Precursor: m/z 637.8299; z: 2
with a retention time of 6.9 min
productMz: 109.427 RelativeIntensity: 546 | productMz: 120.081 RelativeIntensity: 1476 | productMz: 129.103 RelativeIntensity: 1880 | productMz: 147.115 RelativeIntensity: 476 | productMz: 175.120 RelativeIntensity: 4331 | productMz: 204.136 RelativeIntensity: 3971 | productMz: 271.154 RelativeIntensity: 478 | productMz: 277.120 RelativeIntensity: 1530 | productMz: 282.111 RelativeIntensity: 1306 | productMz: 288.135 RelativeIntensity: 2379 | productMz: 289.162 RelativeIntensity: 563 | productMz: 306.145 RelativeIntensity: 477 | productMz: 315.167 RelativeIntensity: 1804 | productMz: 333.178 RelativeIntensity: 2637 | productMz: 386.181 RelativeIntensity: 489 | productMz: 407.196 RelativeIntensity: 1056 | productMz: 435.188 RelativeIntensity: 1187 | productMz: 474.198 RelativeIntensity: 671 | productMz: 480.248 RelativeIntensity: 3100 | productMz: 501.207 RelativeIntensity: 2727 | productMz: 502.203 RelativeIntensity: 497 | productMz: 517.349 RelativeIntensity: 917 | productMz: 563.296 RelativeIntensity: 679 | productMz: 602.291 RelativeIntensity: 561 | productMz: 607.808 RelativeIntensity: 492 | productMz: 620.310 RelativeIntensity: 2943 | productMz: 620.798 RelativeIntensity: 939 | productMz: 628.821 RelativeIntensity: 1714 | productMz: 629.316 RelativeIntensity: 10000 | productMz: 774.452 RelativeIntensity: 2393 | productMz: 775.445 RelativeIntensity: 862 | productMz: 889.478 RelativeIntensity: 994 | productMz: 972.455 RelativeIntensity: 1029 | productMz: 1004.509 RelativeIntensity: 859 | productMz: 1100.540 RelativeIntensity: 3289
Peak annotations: y1 175.120; y4 517.349; y6 774.452; y7 889.478; y8 1004.509; b2 271.154; b3 386.181; b4 501.207; b8 972.455; b9 1100.540; prec-H2O^2 628.821; prec-NH3^2 629.316
Top hit: NRDDQETLKR
Estimated confidence: 99%
Competing matches: n/a
Calculated monoisotopic mass: 1273.6375 Da | Precursor mass error: +6.1 ppm | Share of listed intensity explained: 48% | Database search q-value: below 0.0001 | Stretches of unproven order: N1-R2, Q5-E6, T7-L8

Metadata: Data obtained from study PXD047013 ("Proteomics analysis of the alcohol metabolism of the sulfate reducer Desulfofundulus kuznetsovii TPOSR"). The sample comes from Desulfofundulus sp. TPOSR. The peptides come from proteins digested with trypsin. Spectra were acquired by HCD fragmentation; the instrument was Orbitrap Exploris 480.